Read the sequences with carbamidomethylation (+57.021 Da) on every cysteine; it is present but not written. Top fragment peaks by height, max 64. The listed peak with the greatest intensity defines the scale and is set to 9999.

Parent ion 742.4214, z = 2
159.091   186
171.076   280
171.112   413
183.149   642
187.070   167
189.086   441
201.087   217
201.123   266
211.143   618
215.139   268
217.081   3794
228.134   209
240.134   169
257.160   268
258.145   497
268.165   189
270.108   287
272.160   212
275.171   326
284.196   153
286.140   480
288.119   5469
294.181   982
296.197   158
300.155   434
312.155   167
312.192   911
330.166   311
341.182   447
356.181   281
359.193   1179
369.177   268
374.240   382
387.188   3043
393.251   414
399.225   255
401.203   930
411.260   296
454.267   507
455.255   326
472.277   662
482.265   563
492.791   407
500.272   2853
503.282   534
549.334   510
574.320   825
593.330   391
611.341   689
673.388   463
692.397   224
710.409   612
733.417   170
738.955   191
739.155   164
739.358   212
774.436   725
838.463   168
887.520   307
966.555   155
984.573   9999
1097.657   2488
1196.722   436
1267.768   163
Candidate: TDAVLPLTVAEVQK
ID confidence: 0.99
Modifications: none
Molecular formula: C66H114N16O22
Calculated mass: 1482.8294 Da
Share of listed intensity explained: 91%
Backbone bonds with an ion: 11 of 13
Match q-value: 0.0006
Source protein: Mesothelin (MSLN, Q13421)
Protein positions: 536-549
Precursor neutral mass: 1482.828 Da
Residues the ladder does not order: T1-D2, Q13-K14
Matched peaks:
171.112 → int. AV
183.149 → int. LP-CO
187.070 → int. DA
189.086 → a2
201.087 → int. AE
201.123 → int. TV
211.143 → int. LP
215.139 → int. LT
217.081 → b2
228.134 → int. VQ
257.160 → y2-H2O
258.145 → y2-NH3
270.108 → b3-H2O
272.160 → int. TVA
275.171 → y2
284.196 → int. AVL
286.140 → int. DAV
288.119 → b3
294.181 → int. PLT-H2O
300.155 → int. VAE
312.192 → int. PLT
359.193 → a4
369.177 → b4-H2O
374.240 → y3
387.188 → b4
399.225 → int. DAVL
401.203 → int. TVAE
411.260 → int. PLTV
472.277 → a5
482.265 → b5-H2O
492.791 → y9^2
500.272 → b5
503.282 → y4
549.334 → y10^2
574.320 → y5
611.341 → int. PLTVAE
673.388 → y6
692.397 → b7-H2O
710.409 → b7
733.417 → precursor-H2O^2
774.436 → y7
887.520 → y8
966.555 → y9-H2O
984.573 → y9
1097.657 → y10
1196.722 → y11
1267.768 → y12

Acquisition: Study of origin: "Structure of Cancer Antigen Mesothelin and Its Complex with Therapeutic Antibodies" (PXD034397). Sample species: Homo sapiens. Recorded for this sample: material: patient ascites, purified mesothelin; extract: affinity purified, trypsin digest. Protease for the digest: trypsin. Run on Orbitrap Fusion.